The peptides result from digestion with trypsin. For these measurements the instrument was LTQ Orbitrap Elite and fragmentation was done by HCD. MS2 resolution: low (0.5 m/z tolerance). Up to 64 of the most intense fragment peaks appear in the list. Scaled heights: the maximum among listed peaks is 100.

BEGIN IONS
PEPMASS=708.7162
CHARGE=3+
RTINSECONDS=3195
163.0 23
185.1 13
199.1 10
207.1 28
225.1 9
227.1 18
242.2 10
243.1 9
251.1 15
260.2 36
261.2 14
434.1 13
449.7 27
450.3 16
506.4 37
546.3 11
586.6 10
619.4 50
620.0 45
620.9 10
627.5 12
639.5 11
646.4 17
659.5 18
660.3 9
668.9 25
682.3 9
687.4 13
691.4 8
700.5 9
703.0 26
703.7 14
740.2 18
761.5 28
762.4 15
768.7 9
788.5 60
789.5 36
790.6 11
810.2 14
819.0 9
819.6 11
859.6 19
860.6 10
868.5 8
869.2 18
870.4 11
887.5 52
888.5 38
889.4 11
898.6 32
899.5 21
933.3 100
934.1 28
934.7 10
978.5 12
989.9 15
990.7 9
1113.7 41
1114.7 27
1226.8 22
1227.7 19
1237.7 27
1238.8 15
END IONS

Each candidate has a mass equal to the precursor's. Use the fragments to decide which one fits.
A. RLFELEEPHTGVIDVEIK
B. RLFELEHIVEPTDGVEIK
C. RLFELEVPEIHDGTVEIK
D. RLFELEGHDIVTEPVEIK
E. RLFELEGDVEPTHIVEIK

Answer C: RLFELEVPEIHDGTVEIK.

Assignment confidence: very strong, 99%
Identified fragments:
242.2 a2 or y2-18
260.2 y2
506.4 y9^2
546.3 b4
619.4 y11^2 or y16^3
646.4 y6
659.5 b5
660.3 b5 iso1
668.9 y12^2
682.3 b11^2
703.0 precursor-18^3
740.2 b12^2
761.5 y7
762.4 y7 iso1
768.7 b13^2
788.5 b6
789.5 b6 iso1
810.2 b14-18^2
819.0 b14^2
859.6 b15-18^2 or a7
868.5 b15^2
887.5 b7
898.6 y8
899.5 y8 iso1
933.3 b16^2
989.9 b17^2
1113.7 b9
1114.7 b9 iso1
1226.8 b10
1227.7 b10 iso1
1237.7 y11
1238.8 y11 iso1